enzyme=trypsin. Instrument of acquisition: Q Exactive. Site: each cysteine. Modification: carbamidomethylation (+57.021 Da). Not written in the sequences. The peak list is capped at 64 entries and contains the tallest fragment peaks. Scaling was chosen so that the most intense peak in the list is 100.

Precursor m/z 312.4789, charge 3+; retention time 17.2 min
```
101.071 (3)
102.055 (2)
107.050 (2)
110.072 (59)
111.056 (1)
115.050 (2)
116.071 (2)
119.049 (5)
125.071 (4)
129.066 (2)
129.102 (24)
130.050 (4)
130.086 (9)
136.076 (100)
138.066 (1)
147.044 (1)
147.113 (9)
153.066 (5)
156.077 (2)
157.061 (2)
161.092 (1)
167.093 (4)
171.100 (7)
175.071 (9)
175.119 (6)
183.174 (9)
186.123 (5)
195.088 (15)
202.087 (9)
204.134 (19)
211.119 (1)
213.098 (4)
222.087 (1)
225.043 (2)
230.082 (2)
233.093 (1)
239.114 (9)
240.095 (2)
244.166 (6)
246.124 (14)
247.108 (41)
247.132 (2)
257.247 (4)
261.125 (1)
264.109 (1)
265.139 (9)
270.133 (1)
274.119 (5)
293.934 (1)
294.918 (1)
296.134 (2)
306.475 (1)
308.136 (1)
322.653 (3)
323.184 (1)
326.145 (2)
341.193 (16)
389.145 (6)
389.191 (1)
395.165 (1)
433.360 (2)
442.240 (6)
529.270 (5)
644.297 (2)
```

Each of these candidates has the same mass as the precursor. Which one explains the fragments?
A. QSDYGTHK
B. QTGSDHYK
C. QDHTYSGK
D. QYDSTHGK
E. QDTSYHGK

Which one? D, QYDSTHGK.

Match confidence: 99%
Ions assigned: 147.11 is y1; 204.13 is y2; 341.19 is y3; 171.10 is y3(2+); 442.24 is y4; 529.27 is y5; 265.14 is y5(2+); 644.30 is y6; 322.65 is y6(2+); 395.17 is b7(2+); 129.10 is y1-H2O; 130.09 is y1-NH3; 186.12 is y2-H2O; 323.18 is y3-H2O; 274.12 is b2-H2O; 389.15 is b3-H2O; 101.07 is a1; 306.48 is precursor-H2O(3+); 167.09 is internal HG-CO; 195.09 is internal HG; 211.12 is internal TH-CO; 239.11 is internal TH; 296.13 is internal THG; 308.14 is internal STH-H2O; 326.15 is internal STH; 110.07 is Imm-H; 136.08 is Imm-Y